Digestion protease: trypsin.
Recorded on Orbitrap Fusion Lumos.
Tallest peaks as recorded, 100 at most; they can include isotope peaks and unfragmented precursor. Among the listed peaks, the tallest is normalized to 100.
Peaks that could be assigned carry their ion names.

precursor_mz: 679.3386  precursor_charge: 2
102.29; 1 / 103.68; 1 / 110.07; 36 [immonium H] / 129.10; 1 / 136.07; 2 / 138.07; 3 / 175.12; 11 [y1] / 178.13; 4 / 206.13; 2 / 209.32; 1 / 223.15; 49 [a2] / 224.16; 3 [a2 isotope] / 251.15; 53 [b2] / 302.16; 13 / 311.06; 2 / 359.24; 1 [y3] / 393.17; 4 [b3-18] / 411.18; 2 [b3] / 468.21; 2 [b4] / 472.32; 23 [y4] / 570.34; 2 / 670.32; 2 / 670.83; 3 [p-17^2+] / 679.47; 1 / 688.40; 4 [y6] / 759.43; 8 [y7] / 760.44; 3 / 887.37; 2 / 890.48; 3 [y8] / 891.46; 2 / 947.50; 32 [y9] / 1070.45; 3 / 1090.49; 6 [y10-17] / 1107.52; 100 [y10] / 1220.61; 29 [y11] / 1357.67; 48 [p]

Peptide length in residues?
Peptide length = 12 residues.

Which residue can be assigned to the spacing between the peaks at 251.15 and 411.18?
That is a gap of 160.03, so it matches cysteine (C) with carbamidomethylation (residue mass 160.03).

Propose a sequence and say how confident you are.
HLC(+57.02)GMATDLALR
How sure: 99%

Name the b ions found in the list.
b2, b3 and b4.

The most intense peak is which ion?
The ion y10 gives the peak at m/z 1107.52; it corresponds to the last 10 residues (CGMATDLALR), charge 1+.

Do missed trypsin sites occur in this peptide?
No missed cleavages.